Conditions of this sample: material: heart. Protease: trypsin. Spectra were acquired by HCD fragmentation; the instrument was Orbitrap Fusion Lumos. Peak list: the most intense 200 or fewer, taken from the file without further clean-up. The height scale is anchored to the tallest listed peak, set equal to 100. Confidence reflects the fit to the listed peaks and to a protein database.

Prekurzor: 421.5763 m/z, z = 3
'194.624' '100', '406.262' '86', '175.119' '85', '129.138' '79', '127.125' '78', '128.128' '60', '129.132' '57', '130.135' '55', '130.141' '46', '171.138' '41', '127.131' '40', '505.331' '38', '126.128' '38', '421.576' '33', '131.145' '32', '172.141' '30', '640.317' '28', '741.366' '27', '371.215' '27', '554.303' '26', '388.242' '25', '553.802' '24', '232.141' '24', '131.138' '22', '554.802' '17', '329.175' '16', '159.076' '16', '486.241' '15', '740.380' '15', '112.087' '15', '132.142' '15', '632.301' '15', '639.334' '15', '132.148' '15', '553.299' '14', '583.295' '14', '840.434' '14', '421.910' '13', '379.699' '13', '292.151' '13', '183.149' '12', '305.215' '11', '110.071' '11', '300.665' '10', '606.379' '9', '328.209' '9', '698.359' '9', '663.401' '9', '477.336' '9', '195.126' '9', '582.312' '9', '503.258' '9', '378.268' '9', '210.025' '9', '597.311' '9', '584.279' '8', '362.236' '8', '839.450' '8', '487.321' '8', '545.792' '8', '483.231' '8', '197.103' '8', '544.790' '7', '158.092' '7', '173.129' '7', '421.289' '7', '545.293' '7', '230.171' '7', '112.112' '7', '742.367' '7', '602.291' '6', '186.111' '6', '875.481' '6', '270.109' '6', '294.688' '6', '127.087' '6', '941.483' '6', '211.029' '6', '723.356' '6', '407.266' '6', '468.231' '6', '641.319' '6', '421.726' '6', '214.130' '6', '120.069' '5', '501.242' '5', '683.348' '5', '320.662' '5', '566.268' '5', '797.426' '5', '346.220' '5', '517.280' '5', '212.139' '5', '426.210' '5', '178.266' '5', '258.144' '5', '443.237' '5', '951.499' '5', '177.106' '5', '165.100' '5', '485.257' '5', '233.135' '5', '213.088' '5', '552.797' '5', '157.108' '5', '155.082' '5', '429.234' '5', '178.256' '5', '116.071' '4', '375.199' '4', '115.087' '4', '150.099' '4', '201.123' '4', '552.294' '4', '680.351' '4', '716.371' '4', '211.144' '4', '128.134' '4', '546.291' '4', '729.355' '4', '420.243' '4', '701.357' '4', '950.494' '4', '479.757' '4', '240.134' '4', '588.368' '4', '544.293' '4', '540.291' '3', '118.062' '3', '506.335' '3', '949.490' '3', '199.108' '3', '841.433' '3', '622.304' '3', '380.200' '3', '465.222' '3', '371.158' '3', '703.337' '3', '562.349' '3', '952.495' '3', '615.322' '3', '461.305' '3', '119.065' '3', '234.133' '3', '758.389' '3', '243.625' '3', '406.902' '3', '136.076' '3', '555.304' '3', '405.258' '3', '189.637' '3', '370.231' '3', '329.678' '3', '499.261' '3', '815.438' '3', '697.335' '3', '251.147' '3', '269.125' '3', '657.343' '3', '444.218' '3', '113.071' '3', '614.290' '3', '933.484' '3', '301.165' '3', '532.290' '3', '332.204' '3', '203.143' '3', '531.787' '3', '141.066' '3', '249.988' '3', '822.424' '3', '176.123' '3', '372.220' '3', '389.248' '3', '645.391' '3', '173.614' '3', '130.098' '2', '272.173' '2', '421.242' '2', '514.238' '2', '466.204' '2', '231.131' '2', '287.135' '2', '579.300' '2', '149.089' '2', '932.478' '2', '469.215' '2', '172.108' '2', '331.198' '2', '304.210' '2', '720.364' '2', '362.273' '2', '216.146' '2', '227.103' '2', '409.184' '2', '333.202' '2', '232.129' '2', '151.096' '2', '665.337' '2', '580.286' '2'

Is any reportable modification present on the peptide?
Yes, this peptide has a TMTpro tag on the N-terminus.

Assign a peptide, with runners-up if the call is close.
#1 [TMTpro]-TVTGPDGRR, 99%

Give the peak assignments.
112.087 imm(R-NH3), 126.128 reporter ion, 127.087 internal-GP-CO, 127.125 reporter ion, 127.131 reporter ion, 128.128 reporter ion, 128.134 reporter ion, 129.132 reporter ion, 129.138 reporter ion, 130.135 reporter ion, 130.141 reporter ion, 131.138 reporter ion, 131.145 reporter ion, 132.142 reporter ion, 132.148 reporter ion, 141.066 internal-TG-H2O, 155.082 internal-GP, 157.108 y1-H2O, 158.092 y1-NH3, 159.076 internal-TG, 173.129 internal-VT-CO, 175.119 y1, 176.123 y1 iso1, 186.111 y3-NH3++, 194.624 y3++, 195.126 y3++ iso1, 201.123 internal-VT, 213.088 internal-PD, 214.130 internal-GR, 240.134 internal-VTG-H2O, 243.625 y4-NH3++, 258.144 internal-VTG, 270.109 internal-GPD, 292.151 y5-NH3++, 300.665 y5++, 301.165 y5++ iso1, 305.215 intact tag, 320.662 y6-NH3++, 329.175 y6++, 329.678 y6++ iso1, 370.231 y3-H2O, 371.158 internal-TGPD, 371.215 y3-NH3, 372.220 y3-NH3 iso1, 378.268 a1, 379.699 y7++, 380.200 y7++ iso1, 388.242 y3, 389.248 y3 iso1, 406.262 b1, 407.266 b1 iso1, 421.576 parent+++, 421.910 parent+++ iso1, 426.210 internal-PDGR, 429.234 y8++, 477.336 a2, 485.257 y4-H2O, 486.241 y4-NH3, 487.321 b2-H2O, 505.331 b2, 506.335 b2 iso1, 582.312 y5-H2O, 583.295 y5-NH3, 588.368 b3-H2O, 606.379 b3, 639.334 y6-H2O, 640.317 y6-NH3, 641.319 y6-NH3 iso1, 645.391 b4-H2O, 657.343 y6, 663.401 b4, 740.380 y7-H2O, 741.366 y7-NH3, 742.367 y7-NH3 iso1, 758.389 y7, 839.450 y8-H2O, 840.434 y8-NH3, 841.433 y8-NH3 iso1, 875.481 b6

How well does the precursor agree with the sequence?
Theoretical m/z = 421.5761, thus error = +0.6 ppm.

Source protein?
Fibrinogen alpha chain (Fga, E9PV24), residues 415 to 423 (not unique: other genes encoding it, 1).

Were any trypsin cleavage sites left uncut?
Count: 1. Location: after R8.